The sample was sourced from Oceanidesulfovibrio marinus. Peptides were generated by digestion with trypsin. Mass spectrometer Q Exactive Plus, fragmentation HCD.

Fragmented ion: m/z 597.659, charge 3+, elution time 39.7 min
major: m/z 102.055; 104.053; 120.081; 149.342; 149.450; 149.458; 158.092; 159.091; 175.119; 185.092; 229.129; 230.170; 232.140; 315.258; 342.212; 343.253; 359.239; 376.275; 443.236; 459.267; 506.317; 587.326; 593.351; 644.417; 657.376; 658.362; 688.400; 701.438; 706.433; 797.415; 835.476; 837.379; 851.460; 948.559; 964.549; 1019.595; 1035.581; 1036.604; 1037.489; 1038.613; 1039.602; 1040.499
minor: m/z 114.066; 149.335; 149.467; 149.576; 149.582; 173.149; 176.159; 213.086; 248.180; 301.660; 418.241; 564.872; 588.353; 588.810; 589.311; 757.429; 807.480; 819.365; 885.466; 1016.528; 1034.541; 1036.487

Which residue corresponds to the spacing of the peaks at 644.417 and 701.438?
Gap 57.021: glycine (G), residue mass 57.021.

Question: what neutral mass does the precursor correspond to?
1789.955 Da, found by subtracting 1.00728 from the m/z and multiplying the difference by 3.

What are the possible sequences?
[TMT6plex]-TLSLGMDSVAQGNLR
P(correct): 98%

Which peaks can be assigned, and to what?
imm M	104.053
y1-NH3	158.092
y1	175.119
intact tag	230.170
y4	459.267
y5	587.326
b4	644.417
y6	658.362
b5	701.438
y7	757.429
b8-H2O	1016.528
b8	1034.541

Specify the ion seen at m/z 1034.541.
m/z 1034.541: b8, the first 8 residues (TLSLGMDS), charge 1+.

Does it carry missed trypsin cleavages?
Count: 0.